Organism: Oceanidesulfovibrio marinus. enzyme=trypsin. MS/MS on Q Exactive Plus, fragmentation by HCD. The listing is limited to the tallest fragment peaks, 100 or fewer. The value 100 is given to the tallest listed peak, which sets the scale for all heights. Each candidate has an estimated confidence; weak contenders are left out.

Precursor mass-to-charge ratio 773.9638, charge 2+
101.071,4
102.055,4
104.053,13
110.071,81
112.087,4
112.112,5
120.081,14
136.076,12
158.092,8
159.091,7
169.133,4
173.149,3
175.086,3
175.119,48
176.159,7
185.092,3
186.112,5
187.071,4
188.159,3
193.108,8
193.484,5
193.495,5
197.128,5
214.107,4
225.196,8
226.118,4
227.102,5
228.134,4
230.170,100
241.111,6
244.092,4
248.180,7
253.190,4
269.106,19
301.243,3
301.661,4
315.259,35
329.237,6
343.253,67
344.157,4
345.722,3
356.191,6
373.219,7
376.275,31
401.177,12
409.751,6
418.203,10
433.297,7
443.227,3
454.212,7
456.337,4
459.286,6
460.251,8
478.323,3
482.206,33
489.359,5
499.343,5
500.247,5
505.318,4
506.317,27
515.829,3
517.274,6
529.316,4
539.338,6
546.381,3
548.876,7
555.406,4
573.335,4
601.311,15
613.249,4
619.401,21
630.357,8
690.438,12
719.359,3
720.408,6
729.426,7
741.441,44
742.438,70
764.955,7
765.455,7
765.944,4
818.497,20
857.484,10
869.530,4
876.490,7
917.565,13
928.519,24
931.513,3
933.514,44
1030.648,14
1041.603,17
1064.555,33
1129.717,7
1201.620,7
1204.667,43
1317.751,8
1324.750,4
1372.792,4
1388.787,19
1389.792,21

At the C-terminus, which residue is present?
Arginine [R].

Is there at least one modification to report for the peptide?
Yes, it is modified: a TMT 6/10/11-plex tag on the N-terminus.

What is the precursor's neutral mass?
(m/z − 1.00728) × 2 = 1545.913 Da.

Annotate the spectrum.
{"101.071": "Imm-Q", "102.055": "Imm-E", "112.087": "Imm-R-NH3", "136.076": "Imm-Y", "158.092": "y1-NH3+", "175.119": "y1+", "230.170": "intact tag", "244.092": "internal GGE", "315.259": "a1+", "343.253": "b1+", "344.157": "y3-NH3+", "401.177": "y4-NH3+", "418.203": "y4+", "478.323": "a2+", "500.247": "y5-NH3+", "506.317": "b2+", "517.274": "y5+", "619.401": "b3+", "630.357": "y6+", "690.438": "b4+", "729.426": "y7+", "764.955": "p-H2O++", "765.455": "p-NH3++", "818.497": "b5+", "857.484": "y8+", "917.565": "b6+", "928.519": "y9+", "1030.648": "b7+", "1041.603": "y10+", "1129.717": "b8+", "1204.667": "y11+", "1372.792": "b11+"}

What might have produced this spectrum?
(tmt)-IYLAQVLVGGER
Est. probability: 0.99
Other possibilities: none in contention

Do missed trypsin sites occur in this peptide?
It has none.

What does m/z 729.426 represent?
Ion: y7+. m/z: 729.426. Corresponds to the last 7 residues (VLVGGER), charge 1+.

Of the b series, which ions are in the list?
b1, b2, b3, b4, b5, b6, b7, b8 and b11.

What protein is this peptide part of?
Bifunctional cobalt-precorrin-7 (C(5))-methyltransferase/cobalt-precorrin-6B (C(15))-methyltransferase (cbiE, A0A6P1ZIG4), residues 60 to 71.